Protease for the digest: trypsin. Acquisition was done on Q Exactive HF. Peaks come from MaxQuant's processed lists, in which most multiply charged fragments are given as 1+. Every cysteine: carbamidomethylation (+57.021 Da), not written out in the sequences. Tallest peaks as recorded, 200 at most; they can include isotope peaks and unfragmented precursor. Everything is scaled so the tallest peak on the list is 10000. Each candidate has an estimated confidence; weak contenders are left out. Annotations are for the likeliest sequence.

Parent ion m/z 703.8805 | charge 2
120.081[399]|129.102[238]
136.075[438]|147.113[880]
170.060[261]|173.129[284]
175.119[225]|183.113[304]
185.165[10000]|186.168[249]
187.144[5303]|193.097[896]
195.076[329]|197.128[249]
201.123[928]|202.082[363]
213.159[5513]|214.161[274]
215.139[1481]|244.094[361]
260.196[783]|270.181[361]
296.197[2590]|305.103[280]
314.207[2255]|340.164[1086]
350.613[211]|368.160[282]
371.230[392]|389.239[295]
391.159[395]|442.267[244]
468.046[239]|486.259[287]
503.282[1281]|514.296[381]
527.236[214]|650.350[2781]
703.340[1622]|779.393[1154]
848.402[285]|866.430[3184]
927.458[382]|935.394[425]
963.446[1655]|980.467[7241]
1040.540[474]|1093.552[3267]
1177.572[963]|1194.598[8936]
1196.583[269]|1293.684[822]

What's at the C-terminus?
K, that is, lysine.

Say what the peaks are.
imm. F	120.081
y1-H2O	129.102
y1	147.113
VT-CO internal	173.129
VT-H2O internal	183.113
a2	185.165
a2 isotope	186.168
TL-CO internal	187.144
TL-H2O internal	197.128
VT internal	201.123
NS internal	202.082
b2	213.159
b2 isotope	214.161
TL internal	215.139
NE internal	244.094
y2	260.196
b3-H2O	296.197
b3	314.207
y3-H2O	371.230
y3	389.239
EFN internal	391.159
y4-NH3	486.259
y4	503.282
y5	650.350
y6	779.393
y7	866.430
y8-NH3	963.446
y8	980.467
y9	1093.552
y10-NH3	1177.572
y10	1194.598

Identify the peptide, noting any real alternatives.
* IVTLNSEFNELK (prob. 99%)

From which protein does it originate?
Eukaryotic translation initiation factor 2 subunit gamma (BJF96_g4736, A0A2J8CYL5), residues 359 to 370.

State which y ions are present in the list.
y1, y2, y3, y4, y5, y6, y7, y8, y9 and y10.